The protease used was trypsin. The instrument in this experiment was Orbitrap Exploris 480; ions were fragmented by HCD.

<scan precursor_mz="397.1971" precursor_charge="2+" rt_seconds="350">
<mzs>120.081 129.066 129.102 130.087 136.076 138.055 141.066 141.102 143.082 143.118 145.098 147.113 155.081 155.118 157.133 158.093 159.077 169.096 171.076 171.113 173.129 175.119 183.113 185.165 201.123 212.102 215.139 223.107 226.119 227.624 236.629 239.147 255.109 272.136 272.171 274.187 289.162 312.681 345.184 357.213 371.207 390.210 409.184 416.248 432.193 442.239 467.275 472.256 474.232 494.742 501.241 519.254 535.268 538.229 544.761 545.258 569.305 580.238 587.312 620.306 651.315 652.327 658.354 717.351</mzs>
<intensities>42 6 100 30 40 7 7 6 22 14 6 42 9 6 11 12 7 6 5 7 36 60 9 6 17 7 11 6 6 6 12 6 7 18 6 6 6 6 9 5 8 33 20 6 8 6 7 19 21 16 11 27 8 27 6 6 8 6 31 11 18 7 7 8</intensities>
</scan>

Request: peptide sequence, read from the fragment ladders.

The neutral mass is 792.380 Da for the 2+ precursor at m/z 397.1971.

The y ladder begins at 19.018 (water plus a proton) and is read from the C-terminus:
y1 175.119: +156.101 = R
y3 409.184: +234.065 = possibly C + M, or M(+15.99) + S
y4 538.229: +129.045 = E
y5 651.315: +113.086 = L/I
Step from the last y ion to MH+: 142.07 = a mass that would fit A + A

These singly charged ions give only part of the sequence: [142.07 Da]LE[234.065 Da]R. Mass does not tell L from I, so L stands for either.

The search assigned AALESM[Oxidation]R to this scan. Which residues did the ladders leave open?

The gap of 142.07 is AA, calculated 142.074.
The gap of 234.065 is SM[Oxidation], calculated 234.067.
Whole peptide: calculated 792.380 Da, measured 792.380.

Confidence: fairly high, 95%
What each peak is: 143.082 (b2), 158.093 (y1-NH3), 175.119 (y1), 409.184 (y3), 474.232 (y4-CH4SO), 538.229 (y4), 587.312 (y5-CH4SO), 651.315 (y5), 658.354 (y6-CH4SO)
Probable co-eluting peptide: TVRDPTETNR, charge 3, m/z 396.87; its peaks: 201.123 (b2), 289.162 (y2), 390.210 (y3), 519.254 (y4), 569.305 (b5), 717.351 (y6)